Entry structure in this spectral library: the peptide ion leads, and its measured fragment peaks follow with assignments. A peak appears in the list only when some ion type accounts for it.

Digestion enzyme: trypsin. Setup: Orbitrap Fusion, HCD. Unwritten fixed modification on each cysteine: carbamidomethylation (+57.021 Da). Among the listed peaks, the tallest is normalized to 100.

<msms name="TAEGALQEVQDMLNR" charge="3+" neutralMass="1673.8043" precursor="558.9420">
<mass>145.097 173.092 175.119 242.149 258.108 289.161 402.245 412.182 430.193 543.278 648.312 759.345 776.371 800.380 875.439 1004.482</mass>
<rel>29 25 39 18 30 18 23 23 23 19 60 25 100 18 23 24</rel>
<ion>"a2+" "b2+" "y1+" "int(GAL)" "int(AEG)" "y2+" "y3+" "b5-H2O+" "b5+" "b6+" "y5+" "y6-NH3+" "y6+" "b8+" "y7+" "y8+"</ion>
</msms>
Assignment confidence: 0.99

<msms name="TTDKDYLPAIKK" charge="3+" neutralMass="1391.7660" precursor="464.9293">
<mass>129.102 130.086 136.076 141.102 147.113 169.097 175.108 203.103 242.186 257.197 275.208 278.695 282.182 388.292 410.277 459.330 556.382 561.252 696.321 724.316</mass>
<rel>67 21 40 12 21 35 12 10 18 8 30 47 24 14 13 23 100 12 8 45</rel>
<ion>"y1-H2O+" "y1-NH3+" "immonium Y" "int(PA-CO)" "y1+" "int(PA)" "a2+" "b2+" "int(IK)" "y2-H2O+" "y2+" "y5++" "int(LPA)" "y3+" "int(PAIK)" "y4+" "y5+" "b5+" "a6+" "b6+"</ion>
</msms>
Assignment confidence: 0.99